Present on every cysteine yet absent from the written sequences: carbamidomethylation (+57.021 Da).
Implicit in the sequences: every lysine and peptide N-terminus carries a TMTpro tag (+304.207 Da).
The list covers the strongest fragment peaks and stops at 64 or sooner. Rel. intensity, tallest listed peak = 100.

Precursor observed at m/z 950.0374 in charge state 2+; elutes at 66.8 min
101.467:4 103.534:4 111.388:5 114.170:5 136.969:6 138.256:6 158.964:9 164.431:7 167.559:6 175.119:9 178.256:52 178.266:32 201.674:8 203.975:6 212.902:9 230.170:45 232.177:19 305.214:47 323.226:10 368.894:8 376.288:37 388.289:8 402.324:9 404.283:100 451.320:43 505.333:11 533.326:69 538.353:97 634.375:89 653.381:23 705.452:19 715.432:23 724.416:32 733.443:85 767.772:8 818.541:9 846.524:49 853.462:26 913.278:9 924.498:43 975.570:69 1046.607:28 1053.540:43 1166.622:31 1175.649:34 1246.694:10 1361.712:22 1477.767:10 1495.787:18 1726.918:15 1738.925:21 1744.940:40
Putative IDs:
  VETVIEAEADSK (prob. 0.99)
PTMs: only the fixed ones
Elemental formula: C70[13C]14H141N15[15N]4O29
Theoretical neutral mass: 1898.0494 Da
Mass error: +5.7 ppm
Matched intensity: 74%
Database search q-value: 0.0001
Protein match: Titin (Ttn, A2ASS6)
Neutral mass: 1898.060 Da
Order not shown by the fragments: none
Labelled peaks:
404.283  b1
538.353  y2
634.375  b3
733.443  b4
533.326  b2
975.570  b6
846.524  b5
305.214  tag ion
924.498  y6
1053.540  y7
451.320  y1
376.288  a1
1175.649  b8
724.416  y4
1166.622  y8
1046.607  b7
853.462  y5
715.432  b4-H2O
653.381  y3
1361.712  b10
705.452  a4
1495.787  y11
505.333  a2
1477.767  y11-H2O
1246.694  b9

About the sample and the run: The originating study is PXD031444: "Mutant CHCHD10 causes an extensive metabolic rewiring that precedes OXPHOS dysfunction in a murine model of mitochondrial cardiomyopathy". The sample originates from Mus musculus. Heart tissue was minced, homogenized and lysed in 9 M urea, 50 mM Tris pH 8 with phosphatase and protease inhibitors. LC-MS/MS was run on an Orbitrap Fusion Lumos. Conditions of this sample: material: heart. Cleavage enzyme: trypsin. Note that the data were acquired on Orbitrap Fusion Lumos with HCD fragmentation.